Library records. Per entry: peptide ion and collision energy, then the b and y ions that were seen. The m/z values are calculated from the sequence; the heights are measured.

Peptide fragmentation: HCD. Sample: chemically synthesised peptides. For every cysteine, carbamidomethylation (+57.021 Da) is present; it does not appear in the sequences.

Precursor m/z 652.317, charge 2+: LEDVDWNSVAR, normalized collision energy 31
- 1190.544;21 y10
- 1061.501;100 y9
- 946.474;31 y8
- 847.406;92 y7
- 732.379;57 y6
- 572.256;4 b5
- 546.299;28 y5
- 457.229;2 b4
- 432.257;14 y4
- 358.161;53 b3
- 345.224;4 y3
- 246.156;8 y2
- 243.134;42 b2
- 175.119;11 y1

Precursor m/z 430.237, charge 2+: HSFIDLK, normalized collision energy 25
- 722.408;25 y6
- 713.362;9 b6
- 635.376;10 y5
- 600.278;90 b5
- 488.308;1 y4
- 485.251;7 b4
- 375.224;2 y3
- 372.167;7 b3
- 260.197;100 y2
- 225.098;23 b2
- 147.113;29 y1

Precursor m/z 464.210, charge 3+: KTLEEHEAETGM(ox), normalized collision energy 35
- 938.458;1 b8
- 867.421;3 b7
- 738.378;5 b6
- 613.288;6 b11^2
- 601.319;5 b5
- 584.778;4 b10^2
- 534.254;10 b9^2
- 469.733;21 b8^2
- 434.214;23 b7^2
- 369.693;12 b6^2
- 324.122;4 y3
- 230.150;4 b2
- 223.075;19 y2
- 166.053;100 y1

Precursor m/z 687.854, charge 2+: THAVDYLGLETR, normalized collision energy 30
- 1136.595;100 y10
- 1099.542;2 b10
- 1065.557;47 y9
- 970.499;1 b9
- 966.489;40 y8
- 857.415;2 b8
- 851.462;27 y7
- 800.394;5 b7
- 637.330;25 y11^2
- 575.315;15 y5
- 524.246;11 b5
- 518.293;2 y4
- 409.219;12 b4
- 405.209;3 y3
- 310.151;51 b3
- 276.167;12 y2
- 239.114;90 b2
- 175.119;3 y1

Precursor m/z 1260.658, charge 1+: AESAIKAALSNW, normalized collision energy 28
- 1060.579;10 y10
- 1056.568;32 b11
- 973.547;4 y9
- 942.525;29 b10
- 902.509;10 y8
- 855.493;73 b9
- 789.425;52 y7
- 742.409;100 b8
- 671.372;99 b7
- 661.330;4 y6
- 600.335;15 b6
- 590.293;1 y5
- 519.256;1 y4
- 472.240;63 b5
- 406.172;3 y3
- 359.156;68 b4
- 319.140;3 y2
- 288.119;8 b3
- 201.087;7 b2